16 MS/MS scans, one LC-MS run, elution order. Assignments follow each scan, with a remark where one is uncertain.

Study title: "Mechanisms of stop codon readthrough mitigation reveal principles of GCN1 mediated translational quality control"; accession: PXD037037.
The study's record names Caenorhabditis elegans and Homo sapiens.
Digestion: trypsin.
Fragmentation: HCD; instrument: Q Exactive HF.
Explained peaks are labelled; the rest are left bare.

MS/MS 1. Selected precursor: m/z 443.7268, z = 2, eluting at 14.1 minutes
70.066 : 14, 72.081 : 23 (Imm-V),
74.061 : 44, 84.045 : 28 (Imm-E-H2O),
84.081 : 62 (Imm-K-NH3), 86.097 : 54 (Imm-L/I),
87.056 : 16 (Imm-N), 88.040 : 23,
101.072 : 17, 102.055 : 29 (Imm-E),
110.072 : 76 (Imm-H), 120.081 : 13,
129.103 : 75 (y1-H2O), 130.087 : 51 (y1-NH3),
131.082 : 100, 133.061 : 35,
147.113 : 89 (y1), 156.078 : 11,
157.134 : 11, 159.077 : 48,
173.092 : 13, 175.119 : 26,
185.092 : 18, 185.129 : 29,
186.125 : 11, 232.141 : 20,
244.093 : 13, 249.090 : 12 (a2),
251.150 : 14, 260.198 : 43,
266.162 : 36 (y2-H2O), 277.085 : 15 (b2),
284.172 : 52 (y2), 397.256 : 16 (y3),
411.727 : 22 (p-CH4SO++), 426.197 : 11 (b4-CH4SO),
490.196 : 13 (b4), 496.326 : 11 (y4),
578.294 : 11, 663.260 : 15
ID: M[Oxidation]ENVIHK
Match confidence: confident
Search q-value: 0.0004

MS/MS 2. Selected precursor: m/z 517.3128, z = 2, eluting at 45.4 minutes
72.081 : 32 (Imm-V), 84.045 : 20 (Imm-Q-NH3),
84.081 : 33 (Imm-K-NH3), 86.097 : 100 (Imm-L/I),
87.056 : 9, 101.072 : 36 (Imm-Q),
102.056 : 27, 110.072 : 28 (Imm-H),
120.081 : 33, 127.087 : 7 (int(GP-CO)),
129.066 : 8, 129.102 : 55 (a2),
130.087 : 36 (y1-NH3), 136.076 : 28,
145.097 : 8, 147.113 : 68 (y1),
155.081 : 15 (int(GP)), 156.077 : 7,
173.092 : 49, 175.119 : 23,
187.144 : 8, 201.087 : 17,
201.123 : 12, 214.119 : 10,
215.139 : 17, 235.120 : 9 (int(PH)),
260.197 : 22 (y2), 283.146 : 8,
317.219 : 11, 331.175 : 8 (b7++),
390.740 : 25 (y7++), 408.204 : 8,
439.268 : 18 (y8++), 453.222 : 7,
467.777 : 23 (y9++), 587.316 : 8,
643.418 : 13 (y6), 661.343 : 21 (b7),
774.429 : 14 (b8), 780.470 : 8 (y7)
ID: VGPHAAQILK
Match confidence: confident
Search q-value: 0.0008

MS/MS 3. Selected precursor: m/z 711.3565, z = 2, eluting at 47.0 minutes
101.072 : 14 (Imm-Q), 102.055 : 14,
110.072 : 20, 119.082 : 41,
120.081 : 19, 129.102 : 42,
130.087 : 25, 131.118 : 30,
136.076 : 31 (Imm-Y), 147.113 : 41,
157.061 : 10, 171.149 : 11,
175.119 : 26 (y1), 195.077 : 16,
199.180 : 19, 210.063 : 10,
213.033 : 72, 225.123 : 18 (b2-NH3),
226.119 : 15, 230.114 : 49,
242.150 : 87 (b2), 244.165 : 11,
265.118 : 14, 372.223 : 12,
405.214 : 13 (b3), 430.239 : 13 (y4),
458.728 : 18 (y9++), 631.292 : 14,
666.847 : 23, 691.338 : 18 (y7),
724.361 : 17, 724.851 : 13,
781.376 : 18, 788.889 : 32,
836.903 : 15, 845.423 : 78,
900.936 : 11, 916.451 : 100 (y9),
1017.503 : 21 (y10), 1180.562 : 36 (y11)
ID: LQYTPQSSSPASR
Match confidence: confident
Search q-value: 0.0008

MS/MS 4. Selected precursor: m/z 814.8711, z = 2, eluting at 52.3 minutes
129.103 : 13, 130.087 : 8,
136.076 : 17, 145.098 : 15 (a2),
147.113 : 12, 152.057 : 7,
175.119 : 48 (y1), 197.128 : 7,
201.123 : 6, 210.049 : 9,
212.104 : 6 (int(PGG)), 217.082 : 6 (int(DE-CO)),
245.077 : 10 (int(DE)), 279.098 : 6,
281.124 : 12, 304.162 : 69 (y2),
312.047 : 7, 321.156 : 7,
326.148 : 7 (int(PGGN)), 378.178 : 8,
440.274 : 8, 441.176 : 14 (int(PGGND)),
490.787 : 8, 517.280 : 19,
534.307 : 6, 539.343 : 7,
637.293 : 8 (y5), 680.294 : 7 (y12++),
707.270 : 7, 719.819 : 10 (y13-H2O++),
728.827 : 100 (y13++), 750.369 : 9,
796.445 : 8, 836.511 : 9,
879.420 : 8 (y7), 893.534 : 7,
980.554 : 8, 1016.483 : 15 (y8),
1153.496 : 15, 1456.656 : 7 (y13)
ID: TAPGGNDHEIFADER
Match confidence: confident
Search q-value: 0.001

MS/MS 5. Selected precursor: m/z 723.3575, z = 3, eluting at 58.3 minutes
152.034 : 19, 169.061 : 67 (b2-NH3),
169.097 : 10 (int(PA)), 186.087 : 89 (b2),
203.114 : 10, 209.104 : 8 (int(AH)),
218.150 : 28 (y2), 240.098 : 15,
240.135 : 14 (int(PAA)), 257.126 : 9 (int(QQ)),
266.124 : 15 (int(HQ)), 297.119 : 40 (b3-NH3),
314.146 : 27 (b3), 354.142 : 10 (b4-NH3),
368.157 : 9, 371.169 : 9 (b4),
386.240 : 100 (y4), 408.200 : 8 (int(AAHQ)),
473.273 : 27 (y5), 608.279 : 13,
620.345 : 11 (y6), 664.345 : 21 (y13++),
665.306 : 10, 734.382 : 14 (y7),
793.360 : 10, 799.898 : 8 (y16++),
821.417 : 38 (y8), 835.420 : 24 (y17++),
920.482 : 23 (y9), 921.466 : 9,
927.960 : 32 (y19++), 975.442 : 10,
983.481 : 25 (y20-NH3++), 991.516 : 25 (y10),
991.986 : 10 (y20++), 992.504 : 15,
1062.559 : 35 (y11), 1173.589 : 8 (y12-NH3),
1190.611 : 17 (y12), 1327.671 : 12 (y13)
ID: GQQGQAEAAHQAAVSNFSPAAK
Match confidence: confident
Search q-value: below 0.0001

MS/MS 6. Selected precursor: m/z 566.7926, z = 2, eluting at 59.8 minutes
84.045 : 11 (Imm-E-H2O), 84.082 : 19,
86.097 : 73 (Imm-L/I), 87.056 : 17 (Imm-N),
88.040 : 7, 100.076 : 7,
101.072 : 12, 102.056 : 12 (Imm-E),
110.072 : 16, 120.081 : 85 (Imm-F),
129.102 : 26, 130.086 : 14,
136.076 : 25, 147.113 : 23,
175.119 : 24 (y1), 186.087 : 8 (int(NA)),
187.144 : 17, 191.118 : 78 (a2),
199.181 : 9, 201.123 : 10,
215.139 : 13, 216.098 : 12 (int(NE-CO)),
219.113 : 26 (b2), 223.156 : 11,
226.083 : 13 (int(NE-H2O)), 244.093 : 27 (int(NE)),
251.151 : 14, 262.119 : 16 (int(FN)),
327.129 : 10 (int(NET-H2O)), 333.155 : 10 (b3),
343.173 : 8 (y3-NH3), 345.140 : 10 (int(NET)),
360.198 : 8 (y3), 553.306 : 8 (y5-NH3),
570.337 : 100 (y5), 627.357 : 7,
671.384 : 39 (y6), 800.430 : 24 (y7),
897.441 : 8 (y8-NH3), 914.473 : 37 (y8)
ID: AFNETPINAR
Match confidence: confident
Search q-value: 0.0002

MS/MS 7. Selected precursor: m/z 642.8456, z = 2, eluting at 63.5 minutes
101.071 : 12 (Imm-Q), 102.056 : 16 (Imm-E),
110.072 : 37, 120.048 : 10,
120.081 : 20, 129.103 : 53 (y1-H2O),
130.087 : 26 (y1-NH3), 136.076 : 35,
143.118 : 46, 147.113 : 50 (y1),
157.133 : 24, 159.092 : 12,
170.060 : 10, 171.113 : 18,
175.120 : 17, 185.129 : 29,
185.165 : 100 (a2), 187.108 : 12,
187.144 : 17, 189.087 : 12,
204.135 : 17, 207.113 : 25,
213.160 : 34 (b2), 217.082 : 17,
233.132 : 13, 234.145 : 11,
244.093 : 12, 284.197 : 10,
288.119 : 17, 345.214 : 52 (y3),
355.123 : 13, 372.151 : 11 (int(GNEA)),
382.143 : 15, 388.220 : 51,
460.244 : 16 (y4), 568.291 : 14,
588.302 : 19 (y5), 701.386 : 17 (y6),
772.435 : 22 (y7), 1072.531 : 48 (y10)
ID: VLGNEAIQDPTK
Match confidence: confident
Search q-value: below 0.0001

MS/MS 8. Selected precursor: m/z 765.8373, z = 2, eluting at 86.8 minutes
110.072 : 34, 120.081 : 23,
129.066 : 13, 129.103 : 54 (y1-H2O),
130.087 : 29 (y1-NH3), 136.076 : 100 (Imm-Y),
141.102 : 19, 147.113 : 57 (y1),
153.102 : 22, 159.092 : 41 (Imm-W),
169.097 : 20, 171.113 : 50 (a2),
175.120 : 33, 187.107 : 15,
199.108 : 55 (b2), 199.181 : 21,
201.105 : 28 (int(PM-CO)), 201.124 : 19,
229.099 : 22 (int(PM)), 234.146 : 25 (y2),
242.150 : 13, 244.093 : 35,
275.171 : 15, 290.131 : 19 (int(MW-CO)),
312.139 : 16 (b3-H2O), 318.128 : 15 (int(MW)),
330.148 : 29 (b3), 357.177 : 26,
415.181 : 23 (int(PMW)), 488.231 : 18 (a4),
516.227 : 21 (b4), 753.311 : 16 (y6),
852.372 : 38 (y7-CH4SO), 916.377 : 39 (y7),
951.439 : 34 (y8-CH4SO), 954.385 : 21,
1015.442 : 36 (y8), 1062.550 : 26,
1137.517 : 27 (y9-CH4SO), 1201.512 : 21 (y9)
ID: TPMWVYNM[Oxidation]EESK
Match confidence: confident
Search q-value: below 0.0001

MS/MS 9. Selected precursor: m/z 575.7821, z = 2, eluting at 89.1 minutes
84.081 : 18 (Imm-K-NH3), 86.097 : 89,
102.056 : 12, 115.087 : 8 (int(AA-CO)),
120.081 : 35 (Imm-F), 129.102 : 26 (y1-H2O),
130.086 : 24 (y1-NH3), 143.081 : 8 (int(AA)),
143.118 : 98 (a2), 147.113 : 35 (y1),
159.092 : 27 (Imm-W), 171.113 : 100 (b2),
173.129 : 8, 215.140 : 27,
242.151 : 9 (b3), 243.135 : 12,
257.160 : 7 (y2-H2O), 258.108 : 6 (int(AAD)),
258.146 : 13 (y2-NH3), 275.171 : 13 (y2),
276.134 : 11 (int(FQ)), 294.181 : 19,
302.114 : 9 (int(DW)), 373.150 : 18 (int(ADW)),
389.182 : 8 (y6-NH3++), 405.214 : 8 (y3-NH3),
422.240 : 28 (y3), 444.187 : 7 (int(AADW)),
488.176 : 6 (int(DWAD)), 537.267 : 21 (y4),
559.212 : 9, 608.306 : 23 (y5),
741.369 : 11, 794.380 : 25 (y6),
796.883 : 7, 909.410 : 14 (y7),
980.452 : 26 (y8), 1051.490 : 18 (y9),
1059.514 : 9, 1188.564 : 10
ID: VAADWADFQK
Match confidence: confident
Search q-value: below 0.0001

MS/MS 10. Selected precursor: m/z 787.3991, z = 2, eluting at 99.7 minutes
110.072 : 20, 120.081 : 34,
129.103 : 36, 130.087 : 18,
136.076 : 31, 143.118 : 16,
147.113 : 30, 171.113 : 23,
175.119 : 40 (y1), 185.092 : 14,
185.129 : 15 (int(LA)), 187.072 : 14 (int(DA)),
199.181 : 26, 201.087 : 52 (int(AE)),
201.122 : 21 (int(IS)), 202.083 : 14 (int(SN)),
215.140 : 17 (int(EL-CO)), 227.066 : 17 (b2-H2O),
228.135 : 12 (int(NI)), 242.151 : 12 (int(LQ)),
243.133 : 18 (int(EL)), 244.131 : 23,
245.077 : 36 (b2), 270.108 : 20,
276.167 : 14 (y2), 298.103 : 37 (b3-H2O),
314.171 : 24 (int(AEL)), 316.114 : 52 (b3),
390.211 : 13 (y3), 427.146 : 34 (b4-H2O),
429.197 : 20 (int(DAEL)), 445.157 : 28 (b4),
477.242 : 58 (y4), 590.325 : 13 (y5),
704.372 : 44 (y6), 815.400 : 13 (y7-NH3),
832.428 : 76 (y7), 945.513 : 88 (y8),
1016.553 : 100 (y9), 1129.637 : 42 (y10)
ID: EDAELALQNISNTR
Match confidence: confident
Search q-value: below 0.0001

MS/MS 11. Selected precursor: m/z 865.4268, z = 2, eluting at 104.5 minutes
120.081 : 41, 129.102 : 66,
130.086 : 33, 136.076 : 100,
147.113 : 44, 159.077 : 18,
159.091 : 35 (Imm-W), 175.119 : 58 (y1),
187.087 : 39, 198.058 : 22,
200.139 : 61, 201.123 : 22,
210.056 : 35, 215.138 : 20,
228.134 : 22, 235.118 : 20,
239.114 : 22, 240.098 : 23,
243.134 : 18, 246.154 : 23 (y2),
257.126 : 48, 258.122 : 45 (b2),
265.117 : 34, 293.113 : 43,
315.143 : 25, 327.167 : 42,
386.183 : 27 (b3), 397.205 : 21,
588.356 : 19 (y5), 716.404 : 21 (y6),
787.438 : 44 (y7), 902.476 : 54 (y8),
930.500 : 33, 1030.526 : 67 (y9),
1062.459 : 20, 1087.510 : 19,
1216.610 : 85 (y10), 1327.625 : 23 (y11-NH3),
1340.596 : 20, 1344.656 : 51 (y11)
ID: AWQQWQDAQQTLAR
Match confidence: confident
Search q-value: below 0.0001

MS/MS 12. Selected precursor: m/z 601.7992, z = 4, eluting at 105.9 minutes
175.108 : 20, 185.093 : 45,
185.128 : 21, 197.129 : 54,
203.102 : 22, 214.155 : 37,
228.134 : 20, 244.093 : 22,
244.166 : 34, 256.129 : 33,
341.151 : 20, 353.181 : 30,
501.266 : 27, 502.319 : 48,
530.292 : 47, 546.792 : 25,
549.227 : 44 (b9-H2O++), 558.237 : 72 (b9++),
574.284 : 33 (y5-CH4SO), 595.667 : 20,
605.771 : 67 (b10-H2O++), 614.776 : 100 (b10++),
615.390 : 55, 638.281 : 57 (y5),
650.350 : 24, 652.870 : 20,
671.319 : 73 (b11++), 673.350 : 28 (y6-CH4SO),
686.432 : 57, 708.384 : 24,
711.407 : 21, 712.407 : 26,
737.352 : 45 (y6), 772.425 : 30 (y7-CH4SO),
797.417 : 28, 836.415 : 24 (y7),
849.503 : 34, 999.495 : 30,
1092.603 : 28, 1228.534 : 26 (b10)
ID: M[Oxidation]MHTRPEESLLVQVVSQM[Oxidation]EK
Match confidence: tentative
Could also be: MM[Oxidation]HTRPEESLLVQVVSQM[Oxidation]EK (doubtful)
The site of the modification is ambiguous.

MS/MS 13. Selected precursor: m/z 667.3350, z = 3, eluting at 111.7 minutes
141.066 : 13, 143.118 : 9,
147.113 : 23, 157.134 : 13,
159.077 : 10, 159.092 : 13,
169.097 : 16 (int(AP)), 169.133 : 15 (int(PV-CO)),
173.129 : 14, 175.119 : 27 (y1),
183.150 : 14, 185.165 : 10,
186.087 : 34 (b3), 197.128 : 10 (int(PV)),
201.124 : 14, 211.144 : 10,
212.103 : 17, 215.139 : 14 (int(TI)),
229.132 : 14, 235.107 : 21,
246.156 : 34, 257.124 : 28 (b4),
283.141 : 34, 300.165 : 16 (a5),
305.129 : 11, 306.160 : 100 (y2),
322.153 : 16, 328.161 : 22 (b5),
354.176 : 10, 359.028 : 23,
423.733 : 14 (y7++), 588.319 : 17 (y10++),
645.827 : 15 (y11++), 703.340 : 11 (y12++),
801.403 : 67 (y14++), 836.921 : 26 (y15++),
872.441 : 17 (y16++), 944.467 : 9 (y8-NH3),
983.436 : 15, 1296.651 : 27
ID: GGAAAAPVDDTIDVGRLDMR
Match confidence: confident
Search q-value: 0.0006

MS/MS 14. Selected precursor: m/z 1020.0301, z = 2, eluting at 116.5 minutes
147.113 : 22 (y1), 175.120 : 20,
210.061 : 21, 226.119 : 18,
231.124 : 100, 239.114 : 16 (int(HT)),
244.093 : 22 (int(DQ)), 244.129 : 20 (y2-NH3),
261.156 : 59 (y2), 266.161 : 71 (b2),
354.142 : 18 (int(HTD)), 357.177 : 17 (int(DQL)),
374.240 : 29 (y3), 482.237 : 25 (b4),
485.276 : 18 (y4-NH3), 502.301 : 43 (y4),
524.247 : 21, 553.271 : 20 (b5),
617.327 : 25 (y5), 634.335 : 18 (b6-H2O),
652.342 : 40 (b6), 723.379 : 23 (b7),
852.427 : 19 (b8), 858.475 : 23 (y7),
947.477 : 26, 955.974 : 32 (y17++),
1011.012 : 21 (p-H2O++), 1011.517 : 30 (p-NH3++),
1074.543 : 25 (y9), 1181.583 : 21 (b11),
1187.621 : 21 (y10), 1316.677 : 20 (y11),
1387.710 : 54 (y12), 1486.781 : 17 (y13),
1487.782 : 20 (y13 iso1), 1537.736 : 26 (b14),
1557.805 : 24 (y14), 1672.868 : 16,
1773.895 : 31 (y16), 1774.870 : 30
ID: KHTDAVAELTDQLDQLNK
Match confidence: confident
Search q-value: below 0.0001

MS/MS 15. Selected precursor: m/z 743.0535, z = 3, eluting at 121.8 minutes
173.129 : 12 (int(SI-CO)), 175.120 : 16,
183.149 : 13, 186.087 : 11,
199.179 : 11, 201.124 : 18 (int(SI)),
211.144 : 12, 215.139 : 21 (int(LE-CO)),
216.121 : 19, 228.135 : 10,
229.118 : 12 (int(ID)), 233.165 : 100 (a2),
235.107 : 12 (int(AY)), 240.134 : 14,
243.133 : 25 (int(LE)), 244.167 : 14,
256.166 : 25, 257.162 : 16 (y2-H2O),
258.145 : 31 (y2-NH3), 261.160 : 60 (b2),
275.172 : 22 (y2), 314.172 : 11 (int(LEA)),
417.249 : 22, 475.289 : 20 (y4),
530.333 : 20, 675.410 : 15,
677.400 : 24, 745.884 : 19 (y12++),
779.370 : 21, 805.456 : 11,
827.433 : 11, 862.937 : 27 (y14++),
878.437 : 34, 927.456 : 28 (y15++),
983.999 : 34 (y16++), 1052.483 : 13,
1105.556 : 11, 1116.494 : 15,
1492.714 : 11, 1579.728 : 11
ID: LFLEAYPRDQYQIDSIQK
Match confidence: fairly confident
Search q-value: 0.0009

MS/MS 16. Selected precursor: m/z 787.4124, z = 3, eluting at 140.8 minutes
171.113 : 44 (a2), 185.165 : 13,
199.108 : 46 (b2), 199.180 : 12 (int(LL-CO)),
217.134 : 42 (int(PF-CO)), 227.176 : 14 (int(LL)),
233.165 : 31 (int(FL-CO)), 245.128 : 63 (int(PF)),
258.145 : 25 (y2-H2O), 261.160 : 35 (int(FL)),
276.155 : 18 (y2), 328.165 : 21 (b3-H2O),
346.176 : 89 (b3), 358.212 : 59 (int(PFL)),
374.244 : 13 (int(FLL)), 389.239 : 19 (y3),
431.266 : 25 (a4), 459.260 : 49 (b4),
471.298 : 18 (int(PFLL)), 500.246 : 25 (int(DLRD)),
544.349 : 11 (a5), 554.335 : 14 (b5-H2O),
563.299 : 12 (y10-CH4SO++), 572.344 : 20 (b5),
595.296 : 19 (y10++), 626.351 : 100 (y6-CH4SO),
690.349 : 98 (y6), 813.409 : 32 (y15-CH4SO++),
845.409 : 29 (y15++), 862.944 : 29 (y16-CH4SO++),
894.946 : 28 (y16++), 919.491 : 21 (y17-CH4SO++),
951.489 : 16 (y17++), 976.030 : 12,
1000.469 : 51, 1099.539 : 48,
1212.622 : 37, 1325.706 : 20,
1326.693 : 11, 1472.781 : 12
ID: TPFLLVGTQVDLRDDPGM[Oxidation]LEK
Match confidence: fairly confident
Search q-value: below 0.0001